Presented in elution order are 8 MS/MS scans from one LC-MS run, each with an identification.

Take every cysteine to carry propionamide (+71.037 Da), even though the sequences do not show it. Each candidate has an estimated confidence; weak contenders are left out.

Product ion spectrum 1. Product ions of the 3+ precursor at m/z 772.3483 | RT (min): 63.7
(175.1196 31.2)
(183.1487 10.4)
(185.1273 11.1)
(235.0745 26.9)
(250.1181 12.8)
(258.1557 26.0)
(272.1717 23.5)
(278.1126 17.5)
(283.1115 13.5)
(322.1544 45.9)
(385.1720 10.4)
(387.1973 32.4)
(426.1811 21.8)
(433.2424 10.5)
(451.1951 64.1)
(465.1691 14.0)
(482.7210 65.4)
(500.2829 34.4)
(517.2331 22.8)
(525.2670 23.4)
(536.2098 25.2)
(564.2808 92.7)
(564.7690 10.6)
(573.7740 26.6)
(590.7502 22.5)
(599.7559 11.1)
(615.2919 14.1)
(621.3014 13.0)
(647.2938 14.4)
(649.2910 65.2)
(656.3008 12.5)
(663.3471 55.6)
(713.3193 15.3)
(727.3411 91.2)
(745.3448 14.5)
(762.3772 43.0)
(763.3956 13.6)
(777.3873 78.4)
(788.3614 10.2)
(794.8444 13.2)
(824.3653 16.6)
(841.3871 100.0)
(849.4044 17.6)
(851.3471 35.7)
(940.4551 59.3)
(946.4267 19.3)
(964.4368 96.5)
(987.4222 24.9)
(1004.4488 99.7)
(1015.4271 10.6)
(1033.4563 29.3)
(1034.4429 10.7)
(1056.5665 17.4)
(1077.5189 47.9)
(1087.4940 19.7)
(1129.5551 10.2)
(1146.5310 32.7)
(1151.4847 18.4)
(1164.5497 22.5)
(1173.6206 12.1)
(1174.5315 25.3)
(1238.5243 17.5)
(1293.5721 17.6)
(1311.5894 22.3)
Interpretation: IPDDHAISDLSM(+15.99)YNYIEM(+15.99)R
Reliability: 0.99
Other candidates: none found
Labelled peaks:
mz,ion
175.1196,y1
183.1487,a2
185.1273,int AI
235.0745,int SM(+15.99)
250.1181,int YN-28
258.1557,y2-64
278.1126,int YN
322.1544,y2
387.1973,y3-64
451.1951,y3
465.1691,int PDDH
482.7210,b9^2
500.2829,y4-64
536.2098,int PDDHA
564.2808,y4
573.7740,b11-18^2
621.3014,a6
647.2938,b12-18^2
649.2910,b6
656.3008,b12^2
663.3471,y5-64
727.3411,y5
762.3772,b7
777.3873,y6-64
794.8444,b14^2
824.3653,y6-17
841.3871,y6
849.4044,b8
940.4551,y7-64
946.4267,b9-18
964.4368,b9
987.4222,y7-17
1004.4488,y7
1077.5189,b10
1146.5310,b11-18
1151.4847,y8
1164.5497,b11
1238.5243,y9
1293.5721,b12-18
1311.5894,b12

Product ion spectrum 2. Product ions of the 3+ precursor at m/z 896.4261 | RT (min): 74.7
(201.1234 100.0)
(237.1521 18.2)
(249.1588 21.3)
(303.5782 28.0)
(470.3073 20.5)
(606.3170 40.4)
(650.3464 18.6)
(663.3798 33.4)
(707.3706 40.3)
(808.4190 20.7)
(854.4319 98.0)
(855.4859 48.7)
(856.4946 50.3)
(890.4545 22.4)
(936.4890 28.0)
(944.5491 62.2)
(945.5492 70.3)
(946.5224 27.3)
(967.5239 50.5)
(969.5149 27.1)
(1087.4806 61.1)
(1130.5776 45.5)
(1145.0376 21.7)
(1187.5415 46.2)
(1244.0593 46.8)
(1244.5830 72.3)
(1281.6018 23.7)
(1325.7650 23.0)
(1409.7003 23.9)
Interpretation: TVLSLFDEEEDKTEDQSSFQALR
Reliability: 0.90
Other candidates: none found
Labelled peaks:
mz,ion
201.1234,b2
808.4190,y7
936.4890,y8
1087.4806,y18^2
1187.5415,y20^2
1244.0593,y21^2
1281.6018,y11
1409.7003,y12

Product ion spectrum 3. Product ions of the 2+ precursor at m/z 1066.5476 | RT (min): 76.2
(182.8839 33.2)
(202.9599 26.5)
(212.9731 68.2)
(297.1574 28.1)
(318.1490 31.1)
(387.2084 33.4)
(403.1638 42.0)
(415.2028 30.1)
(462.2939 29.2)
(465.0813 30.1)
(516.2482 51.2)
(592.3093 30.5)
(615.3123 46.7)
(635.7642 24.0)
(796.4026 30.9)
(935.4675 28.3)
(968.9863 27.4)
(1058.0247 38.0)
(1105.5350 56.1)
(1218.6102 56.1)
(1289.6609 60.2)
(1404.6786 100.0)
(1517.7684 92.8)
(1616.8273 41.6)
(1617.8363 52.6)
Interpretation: TPM(+15.99)GIVLDALEQQEETITK
Reliability: 0.90
Other candidates: none found
Labelled peaks:
mz,ion
318.1490,a3
403.1638,b4
415.2028,int PM(+15.99)GI
462.2939,y4
516.2482,b5
615.3123,b6
1058.0247,precursor-17^2
1105.5350,y9
1218.6102,y10
1289.6609,y11
1404.6786,y12
1517.7684,y13
1616.8273,y14
1617.8363,y14 isotope

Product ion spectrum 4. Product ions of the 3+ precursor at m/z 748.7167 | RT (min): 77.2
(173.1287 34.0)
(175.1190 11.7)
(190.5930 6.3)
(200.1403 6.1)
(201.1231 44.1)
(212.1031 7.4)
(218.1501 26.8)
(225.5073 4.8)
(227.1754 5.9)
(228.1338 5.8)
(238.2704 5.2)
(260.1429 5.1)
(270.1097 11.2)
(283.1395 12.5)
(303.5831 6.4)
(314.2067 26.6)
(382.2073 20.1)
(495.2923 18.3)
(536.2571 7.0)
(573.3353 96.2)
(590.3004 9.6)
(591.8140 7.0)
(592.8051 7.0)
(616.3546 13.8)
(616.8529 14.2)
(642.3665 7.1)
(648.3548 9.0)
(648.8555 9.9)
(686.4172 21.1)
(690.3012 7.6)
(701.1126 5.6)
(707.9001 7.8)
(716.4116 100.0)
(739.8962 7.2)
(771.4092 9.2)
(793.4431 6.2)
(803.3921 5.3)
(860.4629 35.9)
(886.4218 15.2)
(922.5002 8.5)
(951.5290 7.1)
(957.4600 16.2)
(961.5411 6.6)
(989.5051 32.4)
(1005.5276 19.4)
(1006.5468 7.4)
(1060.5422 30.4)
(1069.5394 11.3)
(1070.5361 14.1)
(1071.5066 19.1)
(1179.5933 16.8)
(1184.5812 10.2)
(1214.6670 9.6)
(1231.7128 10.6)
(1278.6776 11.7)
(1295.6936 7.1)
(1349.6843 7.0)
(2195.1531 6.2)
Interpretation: NPAVIFEDANLAECIPTTVR
Reliability: 0.95
Other candidates: none found
Labelled peaks:
mz,ion
175.1190,y1
212.1031,b2
283.1395,b3
382.2073,b4
495.2923,b5
573.3353,y5
642.3665,b6
686.4172,y6
771.4092,b7
860.4629,y7
886.4218,b8
957.4600,b9
989.5051,y8
1060.5422,y9
1071.5066,b10
1184.5812,b11

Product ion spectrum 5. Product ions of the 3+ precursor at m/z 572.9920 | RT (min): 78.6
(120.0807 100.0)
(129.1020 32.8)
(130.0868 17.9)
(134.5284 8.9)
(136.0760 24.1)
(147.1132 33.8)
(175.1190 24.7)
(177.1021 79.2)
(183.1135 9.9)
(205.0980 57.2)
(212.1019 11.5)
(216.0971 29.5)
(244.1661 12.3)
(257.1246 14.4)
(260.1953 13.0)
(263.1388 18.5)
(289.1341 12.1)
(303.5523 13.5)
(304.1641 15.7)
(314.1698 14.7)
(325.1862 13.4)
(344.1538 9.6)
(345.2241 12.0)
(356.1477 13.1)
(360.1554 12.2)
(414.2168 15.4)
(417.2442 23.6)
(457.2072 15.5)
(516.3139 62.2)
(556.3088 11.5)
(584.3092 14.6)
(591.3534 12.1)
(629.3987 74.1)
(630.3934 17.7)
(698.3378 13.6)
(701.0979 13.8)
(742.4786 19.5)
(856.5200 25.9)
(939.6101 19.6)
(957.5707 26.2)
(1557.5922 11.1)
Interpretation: GFVSQQLTNLLVNGVK
Reliability: 0.99
Other candidates: none found
Labelled peaks:
mz,ion
120.0807,imm F
129.1020,y1-18
130.0868,y1-17
147.1132,y1
177.1021,a2
205.0980,b2
216.0971,int SQ
257.1246,int QQ
304.1641,b3
344.1538,int SQQ
417.2442,y4
516.3139,y5
591.3534,y11-17^2
629.3987,y6
742.4786,y7
856.5200,y8
957.5707,y9

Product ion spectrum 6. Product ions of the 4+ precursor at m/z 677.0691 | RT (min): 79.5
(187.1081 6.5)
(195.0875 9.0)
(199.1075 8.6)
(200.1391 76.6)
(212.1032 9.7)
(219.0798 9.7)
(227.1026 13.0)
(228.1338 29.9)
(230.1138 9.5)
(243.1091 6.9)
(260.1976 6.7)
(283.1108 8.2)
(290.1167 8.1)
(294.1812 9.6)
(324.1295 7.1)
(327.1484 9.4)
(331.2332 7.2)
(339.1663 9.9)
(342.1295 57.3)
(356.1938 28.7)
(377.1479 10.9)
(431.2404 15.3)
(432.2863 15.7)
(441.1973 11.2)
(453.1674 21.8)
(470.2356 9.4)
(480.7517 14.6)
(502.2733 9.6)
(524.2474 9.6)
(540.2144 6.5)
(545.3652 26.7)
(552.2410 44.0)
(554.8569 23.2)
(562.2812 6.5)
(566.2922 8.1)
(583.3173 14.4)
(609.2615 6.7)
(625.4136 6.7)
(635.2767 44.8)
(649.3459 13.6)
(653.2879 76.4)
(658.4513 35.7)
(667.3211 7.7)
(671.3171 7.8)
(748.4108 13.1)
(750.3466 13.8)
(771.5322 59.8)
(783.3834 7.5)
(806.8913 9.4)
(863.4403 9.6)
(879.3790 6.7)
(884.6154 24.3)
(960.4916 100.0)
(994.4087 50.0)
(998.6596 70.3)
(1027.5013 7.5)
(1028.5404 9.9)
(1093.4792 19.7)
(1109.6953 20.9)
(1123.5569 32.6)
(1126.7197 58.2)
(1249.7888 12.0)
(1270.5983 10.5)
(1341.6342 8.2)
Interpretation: HGEEVTPEDVLSAAM(+15.99)YPDVFAHFK
Reliability: 0.99
Other candidates: none found
Labelled peaks:
mz,ion
195.0875,b2
199.1075,int TP
212.1032,int SAA-18
219.0798,int AM(+15.99)
227.1026,int PE
230.1138,int SAA
290.1167,int AAM(+15.99)
294.1812,y2
324.1295,b3
327.1484,b6^2
342.1295,int PED
377.1479,int SAAM(+15.99)
431.2404,y3
441.1973,int PEDV
453.1674,b4
480.7517,y8^2
502.2733,y4
524.2474,a5
552.2410,b5
562.2812,y9^2
635.2767,b6-18
649.3459,y5
653.2879,b6
667.3211,int PDVFAH
671.3171,y11^2
748.4108,y6
750.3466,b7
806.8913,y14^2
863.4403,y7
879.3790,b8
960.4916,y8
994.4087,b9
1093.4792,b10
1123.5569,y9
1270.5983,y10
1341.6342,y11
Another precursor seems to contribute: NLQNLLILTAIK, 2+, precursor 677.43. Ions: b2 228.1338, y2 260.1976, y3 331.2332, b3 356.1938, b4 470.2356, y5 545.3652, b5 583.3173, y6 658.4513, y7 771.5322, y8 884.6154, y9 998.6596, y10 1126.7197

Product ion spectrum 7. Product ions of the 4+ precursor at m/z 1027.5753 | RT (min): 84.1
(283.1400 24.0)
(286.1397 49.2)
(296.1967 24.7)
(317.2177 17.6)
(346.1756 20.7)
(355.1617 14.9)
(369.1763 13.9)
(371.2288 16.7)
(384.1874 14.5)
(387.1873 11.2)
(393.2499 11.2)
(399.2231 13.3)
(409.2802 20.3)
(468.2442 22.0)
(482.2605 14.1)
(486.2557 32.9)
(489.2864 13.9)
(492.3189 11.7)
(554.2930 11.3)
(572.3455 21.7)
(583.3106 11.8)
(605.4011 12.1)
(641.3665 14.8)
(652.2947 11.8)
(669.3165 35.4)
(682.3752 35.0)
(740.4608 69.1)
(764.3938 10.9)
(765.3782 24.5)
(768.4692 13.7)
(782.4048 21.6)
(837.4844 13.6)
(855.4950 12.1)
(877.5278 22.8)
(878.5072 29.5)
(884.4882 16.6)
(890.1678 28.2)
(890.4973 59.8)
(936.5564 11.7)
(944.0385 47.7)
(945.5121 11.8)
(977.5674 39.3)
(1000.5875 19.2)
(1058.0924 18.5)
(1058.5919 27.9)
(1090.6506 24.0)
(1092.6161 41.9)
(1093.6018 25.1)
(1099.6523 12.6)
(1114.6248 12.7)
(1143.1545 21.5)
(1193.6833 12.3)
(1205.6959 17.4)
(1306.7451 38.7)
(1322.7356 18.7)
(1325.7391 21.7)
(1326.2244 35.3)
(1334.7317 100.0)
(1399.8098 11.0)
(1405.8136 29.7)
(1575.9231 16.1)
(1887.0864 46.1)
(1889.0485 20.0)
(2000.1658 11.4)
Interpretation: VADLSPVPVVLYSVPANTGLDLPVDAVVTLSQHPNIVGIK
Reliability: 0.99
Other candidates: none found
Labelled peaks:
mz,ion
283.1400,int PAN
286.1397,b3
296.1967,int VPV
317.2177,y3
371.2288,a4
384.1874,int PANT
387.1873,int ADLS
393.2499,int PVPV
399.2231,b4
409.2802,int PVVL
468.2442,b5-18
482.2605,int PVDAV
486.2557,b5
492.3189,int PVPVV
554.2930,int PANTGL
572.3455,int PVVLY
583.3106,b6
605.4011,int PVPVVL
682.3752,b7
740.4608,y7
877.5278,y8
878.5072,b9
890.1678,y26^3
890.4973,y26^3 isotope
944.0385,y18^2
977.5674,b10
1000.5875,y19^2
1058.0924,y20^2
1058.5919,y20^2 isotope
1090.6506,b11
1092.6161,y10
1114.6248,y21^2
1143.1545,y22^2
1193.6833,y23^2
1205.6959,y11
1306.7451,y12
1322.7356,b13-18
1325.7391,y26-18^2
1326.2244,y26-17^2
1334.7317,y26^2
1405.8136,y13
1575.9231,y15
1887.0864,y18
2000.1658,y19

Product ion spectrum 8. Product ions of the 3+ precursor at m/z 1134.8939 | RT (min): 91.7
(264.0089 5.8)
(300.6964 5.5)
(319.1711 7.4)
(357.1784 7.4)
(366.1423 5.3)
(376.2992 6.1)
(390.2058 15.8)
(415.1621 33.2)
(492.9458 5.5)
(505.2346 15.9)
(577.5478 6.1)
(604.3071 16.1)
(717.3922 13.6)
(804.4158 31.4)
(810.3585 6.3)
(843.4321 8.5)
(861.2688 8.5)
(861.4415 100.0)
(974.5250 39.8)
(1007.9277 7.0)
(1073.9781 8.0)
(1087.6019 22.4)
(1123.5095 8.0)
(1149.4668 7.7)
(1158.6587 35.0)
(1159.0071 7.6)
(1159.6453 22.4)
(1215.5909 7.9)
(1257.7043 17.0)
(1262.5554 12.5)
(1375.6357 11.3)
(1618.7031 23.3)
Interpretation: DQDFHSGTFGGILNEPMADLVALLGSLVDASGR
Reliability: 0.90
Other candidates: none found
Labelled peaks:
mz,ion
319.1711,y3
357.1784,int LNE
390.2058,y4
415.1621,int PMAD
505.2346,y5
604.3071,y6
717.3922,y7
804.4158,y8
843.4321,y9-18
861.4415,y9
974.5250,y10
1007.9277,b19-18^2
1087.6019,y11
1149.4668,b11
1158.6587,y12
1257.7043,y13
1262.5554,b12
1375.6357,b13
1618.7031,b15

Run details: organism=Bos taurus. Experimental condition: strain: German Holstein; material: kidney cortex and medulla; medium: total mixed ration, 15% crude protein. Digestion protease: trypsin. MS instrument: Q Exactive HF.